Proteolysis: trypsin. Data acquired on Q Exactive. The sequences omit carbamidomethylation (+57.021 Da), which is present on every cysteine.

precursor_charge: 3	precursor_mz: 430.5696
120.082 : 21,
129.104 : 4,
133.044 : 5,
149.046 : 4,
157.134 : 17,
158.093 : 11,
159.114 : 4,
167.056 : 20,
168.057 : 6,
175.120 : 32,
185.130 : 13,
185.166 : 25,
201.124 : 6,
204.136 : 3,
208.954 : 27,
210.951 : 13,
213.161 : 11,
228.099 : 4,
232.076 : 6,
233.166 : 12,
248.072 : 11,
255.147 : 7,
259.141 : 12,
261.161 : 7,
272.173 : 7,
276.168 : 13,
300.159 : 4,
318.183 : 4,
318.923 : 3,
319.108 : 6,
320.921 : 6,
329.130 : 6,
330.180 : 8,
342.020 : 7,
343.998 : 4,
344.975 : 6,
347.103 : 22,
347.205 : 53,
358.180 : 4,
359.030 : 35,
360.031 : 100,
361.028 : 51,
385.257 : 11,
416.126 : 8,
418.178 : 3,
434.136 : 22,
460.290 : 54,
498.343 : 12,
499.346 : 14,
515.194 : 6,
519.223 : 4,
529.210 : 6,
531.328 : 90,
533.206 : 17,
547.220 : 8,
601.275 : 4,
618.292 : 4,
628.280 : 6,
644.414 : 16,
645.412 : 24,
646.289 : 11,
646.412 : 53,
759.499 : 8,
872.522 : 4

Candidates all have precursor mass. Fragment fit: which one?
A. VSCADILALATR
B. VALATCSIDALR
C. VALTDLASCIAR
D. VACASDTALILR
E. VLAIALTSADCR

Chosen: A (VSCADILALATR).

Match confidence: 0.99
Ions assigned: 531.328 = y5 | 460.290 = y4 | 347.205 = y3 | 175.120 = y1 | 347.103 = int(CAD) | 434.136 = int(SCAD) | 533.206 = b5 | 644.414 = y6 | 276.168 = y2 | 259.141 = y2-NH3 | 646.289 = b6 | 158.093 = y1-NH3 | 330.180 = y3-NH3 | 515.194 = b5-H2O | 628.280 = b6-H2O | 319.108 = int(SCA) | 329.130 = b3-H2O | 133.044 = C(cam) immonium | 618.292 = a6 | 300.159 = int(ADI) | 872.522 = y8 | 159.114 = a2 | 418.178 = b4